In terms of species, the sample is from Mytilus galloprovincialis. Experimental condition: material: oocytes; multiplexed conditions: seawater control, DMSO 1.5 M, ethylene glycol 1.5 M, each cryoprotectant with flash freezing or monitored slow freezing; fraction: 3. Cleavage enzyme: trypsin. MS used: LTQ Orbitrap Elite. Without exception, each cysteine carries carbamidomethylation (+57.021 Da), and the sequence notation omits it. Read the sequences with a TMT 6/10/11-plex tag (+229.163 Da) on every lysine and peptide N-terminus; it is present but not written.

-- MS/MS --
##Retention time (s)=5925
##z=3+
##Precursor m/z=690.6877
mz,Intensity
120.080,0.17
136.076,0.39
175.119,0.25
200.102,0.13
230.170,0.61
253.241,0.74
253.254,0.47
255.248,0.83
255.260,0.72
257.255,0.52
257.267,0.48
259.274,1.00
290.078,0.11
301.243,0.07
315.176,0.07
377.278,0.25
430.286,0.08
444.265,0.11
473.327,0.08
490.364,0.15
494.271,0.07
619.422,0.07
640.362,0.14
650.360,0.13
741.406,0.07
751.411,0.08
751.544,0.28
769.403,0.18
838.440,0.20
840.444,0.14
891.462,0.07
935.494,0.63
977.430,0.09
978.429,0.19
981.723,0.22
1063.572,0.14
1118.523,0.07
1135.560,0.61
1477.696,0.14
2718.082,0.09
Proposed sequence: VN[Deamidated]RGEAYDPSTGVFTAR 98%
Molecular formula: C87[13C]4H141N24[15N]O30; Theoretical neutral mass: 2069.0381 Da; Precursor error: +1.5 ppm; Bond coverage: 7 of 16
Interpreted peaks: 175.119 is y1, 494.271 is y4, 650.360 is y6, 751.411 is y7, 838.440 is y8, 935.494 is y9, 444.265 is b2, 1135.560 is b8, 640.362 is b4-NH3, 769.403 is b5-NH3, 840.444 is b6-NH3, 1118.523 is b8-NH3, 301.243 is a1, 120.080 is Imm-F, 136.076 is Imm-Y, 230.170 is tag ion